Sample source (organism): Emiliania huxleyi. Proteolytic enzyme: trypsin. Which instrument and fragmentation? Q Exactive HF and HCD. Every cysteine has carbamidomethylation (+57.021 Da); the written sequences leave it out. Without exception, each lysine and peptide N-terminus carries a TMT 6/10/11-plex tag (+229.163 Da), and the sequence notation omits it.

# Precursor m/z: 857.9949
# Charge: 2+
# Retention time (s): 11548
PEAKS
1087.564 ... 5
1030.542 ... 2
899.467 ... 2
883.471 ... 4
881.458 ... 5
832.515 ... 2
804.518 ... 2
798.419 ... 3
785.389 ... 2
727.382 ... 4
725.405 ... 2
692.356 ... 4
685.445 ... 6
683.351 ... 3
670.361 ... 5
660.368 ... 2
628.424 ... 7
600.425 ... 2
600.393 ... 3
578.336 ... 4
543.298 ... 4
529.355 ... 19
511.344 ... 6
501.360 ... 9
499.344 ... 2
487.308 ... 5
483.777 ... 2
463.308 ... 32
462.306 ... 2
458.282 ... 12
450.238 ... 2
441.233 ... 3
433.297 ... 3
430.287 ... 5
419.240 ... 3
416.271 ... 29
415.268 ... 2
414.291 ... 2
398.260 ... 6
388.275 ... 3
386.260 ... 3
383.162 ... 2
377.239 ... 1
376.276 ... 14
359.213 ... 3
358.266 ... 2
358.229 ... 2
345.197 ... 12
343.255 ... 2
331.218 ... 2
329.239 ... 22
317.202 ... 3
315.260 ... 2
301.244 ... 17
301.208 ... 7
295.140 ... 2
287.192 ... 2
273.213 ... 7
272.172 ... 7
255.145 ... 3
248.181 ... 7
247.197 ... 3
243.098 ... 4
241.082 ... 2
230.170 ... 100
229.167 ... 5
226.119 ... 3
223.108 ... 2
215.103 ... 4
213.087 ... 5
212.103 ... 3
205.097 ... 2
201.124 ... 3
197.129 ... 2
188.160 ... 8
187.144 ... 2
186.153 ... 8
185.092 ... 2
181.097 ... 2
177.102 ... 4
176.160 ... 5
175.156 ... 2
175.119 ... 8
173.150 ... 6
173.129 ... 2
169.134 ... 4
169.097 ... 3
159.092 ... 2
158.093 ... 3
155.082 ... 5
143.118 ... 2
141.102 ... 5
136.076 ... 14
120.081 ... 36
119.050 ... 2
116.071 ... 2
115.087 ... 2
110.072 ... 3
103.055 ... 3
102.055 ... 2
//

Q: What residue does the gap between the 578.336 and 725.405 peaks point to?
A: The spacing of 147.069 matches phenylalanine (F), whose residue mass is 147.068.

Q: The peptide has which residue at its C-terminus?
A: Lysine [K].

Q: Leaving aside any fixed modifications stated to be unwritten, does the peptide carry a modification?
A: Negative.

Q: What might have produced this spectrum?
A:
1. VSLVGFGTFDSK - 0.99

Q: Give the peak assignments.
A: 120.081 -> immonium F; 230.170 -> intact tag; 301.244 -> a1; 329.239 -> b1; 358.266 -> y1-H2O; 376.276 -> y1; 388.275 -> a2; 398.260 -> b2-H2O; 416.271 -> b2; 463.308 -> y2; 501.360 -> a3; 511.344 -> b3-H2O; 529.355 -> b3; 578.336 -> y3; 600.425 -> a4; 628.424 -> b4; 685.445 -> b5; 725.405 -> y4; 804.518 -> a6; 832.515 -> b6; 883.471 -> y6; 1030.542 -> y7; 1087.564 -> y8

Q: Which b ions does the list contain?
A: b1, b2, b3, b4, b5 and b6.